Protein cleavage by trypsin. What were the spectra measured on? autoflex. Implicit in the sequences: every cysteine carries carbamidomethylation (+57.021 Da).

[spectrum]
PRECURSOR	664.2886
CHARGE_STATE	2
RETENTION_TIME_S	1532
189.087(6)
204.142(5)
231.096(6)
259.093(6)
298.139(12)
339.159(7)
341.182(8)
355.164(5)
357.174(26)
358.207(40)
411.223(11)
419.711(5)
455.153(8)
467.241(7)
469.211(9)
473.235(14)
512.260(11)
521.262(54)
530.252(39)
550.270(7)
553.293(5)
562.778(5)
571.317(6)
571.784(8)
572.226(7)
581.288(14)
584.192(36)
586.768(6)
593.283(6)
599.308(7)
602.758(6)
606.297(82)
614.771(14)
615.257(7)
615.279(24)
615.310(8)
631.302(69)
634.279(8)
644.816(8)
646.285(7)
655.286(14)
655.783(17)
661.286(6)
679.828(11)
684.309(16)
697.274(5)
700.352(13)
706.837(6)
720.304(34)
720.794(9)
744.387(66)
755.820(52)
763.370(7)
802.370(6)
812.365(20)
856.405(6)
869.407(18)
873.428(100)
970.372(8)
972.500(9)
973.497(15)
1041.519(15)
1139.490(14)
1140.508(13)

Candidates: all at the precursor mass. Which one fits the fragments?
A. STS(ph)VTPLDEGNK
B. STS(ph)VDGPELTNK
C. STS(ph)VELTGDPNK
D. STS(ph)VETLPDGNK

C, STS(ph)VELTGDPNK. Compare the matched b and y ions: 5 for A, 5 for B, 13 for C and 8 for D.

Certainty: secure, 99%
Marked peaks: b2 at 189.087; y3-NH3 at 341.182; b4-H3PO4 at 357.174; y3 at 358.207; b4 at 455.153; y4 at 473.235; y10-H3PO4^2 at 521.262; y5 at 530.252; y11-H3PO4^2 at 571.784; b5 at 584.192; b6-H3PO4 at 599.308; parent-H3PO4^2 at 615.310; y6 at 631.302; parent-H2O^2 at 655.286; parent-NH3^2 at 655.783; b6 at 697.274; b7-H3PO4 at 700.352; y7 at 744.387; y8-NH3 at 856.405; y8 at 873.428; b9 at 970.372; y9 at 972.500; y10-H3PO4 at 1041.519; y10 at 1139.490